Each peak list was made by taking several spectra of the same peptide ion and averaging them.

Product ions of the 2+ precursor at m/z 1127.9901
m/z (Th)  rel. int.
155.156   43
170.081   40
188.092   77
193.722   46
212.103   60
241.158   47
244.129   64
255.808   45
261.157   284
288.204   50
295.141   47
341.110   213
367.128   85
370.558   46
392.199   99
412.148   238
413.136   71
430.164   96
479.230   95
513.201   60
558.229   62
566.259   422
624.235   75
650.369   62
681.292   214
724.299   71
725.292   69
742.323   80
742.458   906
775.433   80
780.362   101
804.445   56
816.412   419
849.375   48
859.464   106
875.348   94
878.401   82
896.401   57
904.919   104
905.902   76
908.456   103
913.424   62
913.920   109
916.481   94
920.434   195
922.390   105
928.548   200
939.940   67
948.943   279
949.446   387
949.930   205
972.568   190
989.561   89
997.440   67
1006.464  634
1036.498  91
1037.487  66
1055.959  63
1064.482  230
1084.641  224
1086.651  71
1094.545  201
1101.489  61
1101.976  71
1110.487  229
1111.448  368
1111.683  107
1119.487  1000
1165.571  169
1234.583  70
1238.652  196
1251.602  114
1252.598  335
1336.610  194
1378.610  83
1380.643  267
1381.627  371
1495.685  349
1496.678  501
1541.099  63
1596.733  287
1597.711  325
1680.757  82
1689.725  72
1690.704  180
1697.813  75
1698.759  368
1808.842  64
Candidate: EN[Deamidated]NAQTTN[Deamidated]ESAGQKVDSSMNK (very weak); else ENN[Deamidated]AQTTN[Deamidated]ESAGQKVDSSMNK (very weak); else EN[Deamidated]NAQTTNESAGQ[Deamidated]KVDSSMNK (very weak); else ENN[Deamidated]AQTTNESAGQ[Deamidated]KVDSSMNK (very weak)
Protein match: Osmotically-inducible protein Y (osmY, P0AFH8) | Species: Escherichia coli
Interpreted peaks (top candidate): 244.129 is y_2-NH3, 261.157 is y_2, 341.110 is b_3-H2O, 392.199 is y_3, 412.148 is b_4-H2O, 413.136 is b_4-NH3, 430.164 is b_4, 479.230 is y_4, 558.229 is b_5, 566.259 is y_5, 681.292 is y_6, 742.323 is b_7-H2O, 780.362 is y_7, 849.375 is y_16^2, 875.348 is b_8, 904.919 is y_17-NH3^2, 908.456 is y_8, 913.424 is y_17^2, 913.920 is y_17^2+i, 939.940 is y_18-H2O^2, 948.943 is y_18^2, 949.446 is y_18^2+i, 997.440 is y_19-NH3^2, 1036.498 is y_9, 1037.487 is y_9+i, 1119.487 is p-NH3^2, 1234.583 is y_12-NH3, 1251.602 is y_12, 1380.643 is y_13, 1381.627 is y_13+i, 1495.685 is y_14, 1496.678 is y_14+i, 1596.733 is y_15, 1597.711 is y_15+i, 1680.757 is y_16-NH3, 1689.725 is b_16, 1697.813 is y_16, 1808.842 is y_17-NH3

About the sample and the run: Sampled organism(s): Escherichia coli. Dissociation method: HCD.